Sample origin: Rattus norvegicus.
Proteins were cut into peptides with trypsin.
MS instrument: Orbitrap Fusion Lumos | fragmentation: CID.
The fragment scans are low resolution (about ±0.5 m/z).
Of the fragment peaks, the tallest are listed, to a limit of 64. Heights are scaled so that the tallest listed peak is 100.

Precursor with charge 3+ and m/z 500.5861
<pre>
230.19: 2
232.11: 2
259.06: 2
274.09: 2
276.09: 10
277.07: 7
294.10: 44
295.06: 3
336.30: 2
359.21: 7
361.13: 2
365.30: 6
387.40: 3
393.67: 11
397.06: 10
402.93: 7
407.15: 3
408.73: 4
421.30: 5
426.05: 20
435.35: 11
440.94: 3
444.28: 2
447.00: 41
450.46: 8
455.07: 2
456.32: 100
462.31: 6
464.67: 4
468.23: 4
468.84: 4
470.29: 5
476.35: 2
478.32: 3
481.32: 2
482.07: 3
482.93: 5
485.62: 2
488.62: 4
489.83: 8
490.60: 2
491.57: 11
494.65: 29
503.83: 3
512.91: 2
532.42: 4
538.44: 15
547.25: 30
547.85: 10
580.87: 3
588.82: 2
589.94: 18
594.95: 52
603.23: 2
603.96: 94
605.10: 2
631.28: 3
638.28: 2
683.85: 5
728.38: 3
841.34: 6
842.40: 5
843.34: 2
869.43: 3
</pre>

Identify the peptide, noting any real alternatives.
  (tmt)-ARESPVHSIC(cam)D - 98%

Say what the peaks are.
{"294.10": "y2", "407.15": "y3", "631.28": "y5", "869.43": "b6", "435.35": "b6^2", "503.83": "b7^2", "547.25": "b8^2", "603.96": "b9^2", "456.32": "b10^3", "276.09": "y2-H2O", "538.44": "b8-H2O^2", "594.95": "b9-H2O^2"}

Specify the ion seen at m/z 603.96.
The ion at m/z 603.96 is b9^2, corresponding to the first 9 residues (ARESPVHSI), charge 2+.

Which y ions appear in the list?
y2, y3 and y5.